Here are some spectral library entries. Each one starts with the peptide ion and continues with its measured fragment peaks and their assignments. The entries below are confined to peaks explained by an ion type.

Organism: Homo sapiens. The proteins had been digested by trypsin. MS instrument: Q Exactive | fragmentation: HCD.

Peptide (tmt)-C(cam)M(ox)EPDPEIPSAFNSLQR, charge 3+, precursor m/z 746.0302
<peaks>
120.081: 36 [Imm-F]
158.092: 27 [y1-NH3]
175.118: 105 [y1]
230.169: 327 [tag ion]
238.118: 57 [int PSA-H2O]
256.128: 34 [int PSA]
340.186: 38 [int PEI]
362.205: 38 [a1]
390.200: 150 [b1]
473.238: 124 [b2-CH4SO]
503.294: 61 [y4]
510.265: 36 [y9(2+)]
517.237: 26 [int PSAFN]
602.279: 194 [b3-CH4SO]
617.336: 121 [y5]
764.401: 73 [y6]
814.357: 576 [b5-CH4SO]
835.441: 178 [y7]
922.471: 270 [y8]
1001.509: 34 [y9-H2O]
1002.504: 37 [y9-NH3]
1019.523: 1000 [y9]
1040.454: 238 [b7-CH4SO]
1132.606: 73 [y10]
1153.544: 23 [b8-CH4SO]
1261.647: 22 [y11]
1358.701: 73 [y12]
</peaks>
Match confidence: 90%

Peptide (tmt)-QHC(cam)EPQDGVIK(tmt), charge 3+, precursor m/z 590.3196
<peaks>
133.043: 189 [Imm-C(cam)]
198.123: 47 [int PQ-CO]
226.119: 263 [int PQ]
230.170: 808 [tag ion]
248.147: 72 [b2(2+)]
290.080: 50 [int C(cam)E]
328.162: 237 [b3(2+)]
330.234: 82 [a1]
337.150: 46 [int EPQ-H2O]
341.144: 292 [int PQD]
355.161: 41 [int EPQ]
358.228: 557 [b1]
376.276: 1000 [y1]
392.684: 270 [b4(2+)]
398.168: 91 [int PQDG]
435.766: 49 [y6-H2O(2+)]
436.261: 52 [y6-NH3(2+)]
467.292: 205 [a2]
489.360: 915 [y2]
495.288: 711 [b2]
588.428: 214 [y3]
627.324: 167 [a3]
645.451: 493 [y4]
655.318: 380 [b3]
756.363: 327 [a4]
760.476: 492 [y5]
784.363: 527 [b4]
871.508: 65 [y6-NH3]
985.590: 71 [y7]
</peaks>
Match confidence: 99%

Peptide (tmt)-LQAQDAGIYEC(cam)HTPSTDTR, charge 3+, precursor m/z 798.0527
<peaks>
133.043: 38 [Imm-C(cam)]
136.076: 201 [Imm-Y]
175.119: 247 [y1]
230.170: 221 [tag ion]
239.113: 43 [int HT]
244.092: 36 [int QD]
259.140: 103 [y2-NH3]
276.166: 1000 [y2]
293.112: 37 [int YE]
298.097: 42 [int C(cam)H]
315.130: 36 [int AQD]
315.259: 34 [a1]
343.254: 43 [b1]
471.312: 179 [b2]
542.349: 167 [b3]
670.407: 151 [b4]
676.326: 462 [y6]
777.375: 170 [y7]
785.437: 353 [b5]
856.470: 98 [b6]
913.493: 791 [b7]
998.579: 90 [a8]
1026.575: 333 [b8]
1074.463: 46 [y9]
1189.645: 39 [b9]
1203.506: 50 [y10]
1318.683: 132 [b10]
1366.572: 110 [y11]
</peaks>
Match confidence: 99%

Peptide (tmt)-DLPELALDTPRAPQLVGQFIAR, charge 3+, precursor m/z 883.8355
<peaks>
120.081: 149 [Imm-F]
158.092: 62 [y1-NH3]
175.119: 295 [y1]
226.119: 86 [int PQ]
227.103: 107 [int PE]
229.130: 74 [y2-NH3]
230.170: 284 [tag ion]
246.156: 57 [y2]
333.156: 47 [int GQF]
339.203: 56 [int PQL]
340.187: 128 [int LPE]
345.198: 1000 [b1]
411.223: 52 [int PELA]
430.286: 304 [a2]
458.282: 558 [b2]
506.310: 30 [y4]
639.337: 54 [int PELALD]
656.383: 56 [a4]
684.377: 430 [b4]
691.390: 172 [y6]
725.911: 69 [b11(2+)]
726.926: 161 [y13(2+)]
768.944: 51 [y14-NH3(2+)]
777.450: 747 [y14(2+)]
790.458: 83 [y7]
797.462: 271 [b5]
868.499: 284 [b6]
873.984: 135 [b14(2+)]
878.164: 80 [p-NH3(3+)]
903.542: 79 [y8]
927.023: 58 [y17(2+)]
930.527: 116 [b15(2+)]
981.581: 77 [b7]
983.571: 56 [y18(2+)]
984.071: 101 [y18(2+)+i]
1008.571: 57 [b17(2+)]
1072.600: 132 [b18(2+)]
1096.611: 659 [b8]
1128.657: 362 [y10]
1146.132: 84 [b19(2+)]
1153.153: 161 [y21(2+)]
1153.658: 374 [y21(2+)+i]
1197.655: 51 [b9]
1199.691: 192 [y11]
1435.822: 170 [y13-NH3]
1536.867: 45 [y14-NH3]
1537.858: 56 [y14-NH3+i]
</peaks>
Match confidence: 99%